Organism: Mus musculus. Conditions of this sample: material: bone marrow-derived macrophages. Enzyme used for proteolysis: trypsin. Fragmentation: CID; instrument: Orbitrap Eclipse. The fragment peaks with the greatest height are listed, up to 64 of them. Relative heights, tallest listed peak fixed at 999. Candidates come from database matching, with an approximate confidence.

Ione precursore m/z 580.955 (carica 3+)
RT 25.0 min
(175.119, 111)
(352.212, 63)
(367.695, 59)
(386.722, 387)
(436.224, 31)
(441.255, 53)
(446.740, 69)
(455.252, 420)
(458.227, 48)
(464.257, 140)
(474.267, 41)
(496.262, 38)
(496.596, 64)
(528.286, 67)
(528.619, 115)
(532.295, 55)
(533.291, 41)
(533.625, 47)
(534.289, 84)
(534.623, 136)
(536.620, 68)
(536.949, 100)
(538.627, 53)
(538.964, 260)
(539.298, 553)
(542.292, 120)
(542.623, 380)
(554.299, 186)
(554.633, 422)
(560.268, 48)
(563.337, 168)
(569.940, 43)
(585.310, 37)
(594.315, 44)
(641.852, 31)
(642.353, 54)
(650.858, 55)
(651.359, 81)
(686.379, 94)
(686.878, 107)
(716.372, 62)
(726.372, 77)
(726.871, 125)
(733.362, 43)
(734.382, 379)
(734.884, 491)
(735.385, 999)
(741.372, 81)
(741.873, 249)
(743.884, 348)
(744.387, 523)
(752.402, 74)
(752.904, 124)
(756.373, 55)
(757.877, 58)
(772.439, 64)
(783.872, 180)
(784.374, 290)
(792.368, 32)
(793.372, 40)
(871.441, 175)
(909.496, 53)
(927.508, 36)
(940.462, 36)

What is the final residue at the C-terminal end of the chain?
Arginine, symbol R.

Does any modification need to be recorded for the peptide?
Yes (a TMTpro tag on the N-terminus and phosphorylation on S4).

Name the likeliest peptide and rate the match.
[+304.2071]-RQNS[+79.9663]HPYLADR (confidence 0.99)

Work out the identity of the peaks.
{"y1": 175.119, "y4": 474.267, "y6": 734.382, "y6^2": 367.695, "y7": 871.441, "y7^2": 436.224, "b3^2": 352.212, "b10^2": 783.872, "y6-18": 716.372, "y8-98": 940.462, "b4-98": 772.439, "b4-98^2": 386.722, "b5-98": 909.496, "b5-98^2": 455.252, "b7-98^2": 585.310, "b8-98^2": 641.852, "b10-98^2": 734.884, "int. PYLAD": 560.268, "b10^2 13C": 784.374}

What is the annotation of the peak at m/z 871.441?
m/z 871.441: y7, the last 7 residues (HPYLADR), charge 1+.

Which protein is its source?
RNA-binding protein 7 (Rbm7, Q9CQT2), residues 200 to 210.